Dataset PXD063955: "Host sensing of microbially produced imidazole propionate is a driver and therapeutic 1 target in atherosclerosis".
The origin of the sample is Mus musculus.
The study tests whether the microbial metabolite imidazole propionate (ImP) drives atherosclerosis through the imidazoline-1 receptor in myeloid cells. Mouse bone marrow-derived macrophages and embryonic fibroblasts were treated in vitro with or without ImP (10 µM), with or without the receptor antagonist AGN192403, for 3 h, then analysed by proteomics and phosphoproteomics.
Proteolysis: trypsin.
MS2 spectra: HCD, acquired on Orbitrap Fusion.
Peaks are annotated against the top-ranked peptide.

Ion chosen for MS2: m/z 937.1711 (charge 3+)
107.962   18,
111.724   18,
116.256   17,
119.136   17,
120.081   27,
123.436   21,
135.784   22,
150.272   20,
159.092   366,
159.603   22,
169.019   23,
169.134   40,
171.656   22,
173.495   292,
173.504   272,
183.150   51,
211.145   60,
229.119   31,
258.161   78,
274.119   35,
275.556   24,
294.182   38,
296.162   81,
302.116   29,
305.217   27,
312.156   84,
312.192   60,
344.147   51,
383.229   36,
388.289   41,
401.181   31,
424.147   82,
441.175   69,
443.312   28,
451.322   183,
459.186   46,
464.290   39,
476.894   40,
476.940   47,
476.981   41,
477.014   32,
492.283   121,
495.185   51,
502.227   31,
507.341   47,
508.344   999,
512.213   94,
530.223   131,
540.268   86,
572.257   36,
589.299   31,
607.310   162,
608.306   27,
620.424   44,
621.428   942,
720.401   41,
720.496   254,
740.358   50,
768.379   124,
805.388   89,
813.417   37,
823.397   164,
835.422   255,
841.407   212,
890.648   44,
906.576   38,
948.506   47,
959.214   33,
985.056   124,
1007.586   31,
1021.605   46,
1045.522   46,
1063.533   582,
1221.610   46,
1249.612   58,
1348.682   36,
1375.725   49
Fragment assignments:
451.322	y1 +K(tmtpro)
508.344	y2 +G
621.428	y3 +L
720.496	y4 +V
906.576	y5 +W
1021.605	y6 +D
985.056	y15++
459.186	b5
530.223	b6 +A
740.358	b8 +PL
841.407	b9 +T
441.175	b5-H2O
512.213	b6-H2O
823.397	b9-H2O
502.227	a6
813.417	a9
183.150	int. PL-CO
211.145	int. PL
229.119	int. DL
274.119	int. DW-CO
294.182	int. PLT-H2O
296.162	int. TPP
302.116	int. DW
312.156	int. PVD
312.192	int. PLT
344.147	int. DLD
383.229	int. APLT
401.181	int. DWV
492.283	int. PPTPV
540.268	int. PVDLD
607.310	int. PPTPVD
159.092	W immonium
305.217	intact tag
Top candidate: TGQGDAPLTPPTPVDLDLDWVLGK(tmtpro)
Estimated probability: 90%
Mods: a TMTpro tag on K24
Molecular formula: C121[13C]7H202N28[15N]2O40
Monoisotopic mass: 2808.4870 Da
Mass error: +1.6 ppm
Intensity explained: 61%
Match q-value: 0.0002
From protein: Phosphoribosylformylglycinamidine synthase (Pfas, Q5SUR0)
Protein positions: 611-634
Taxon: Mus musculus
Observed mass: 2808.491 Da
Order not fixed by the main ion series: T1-D5, P7-L8, P10-L18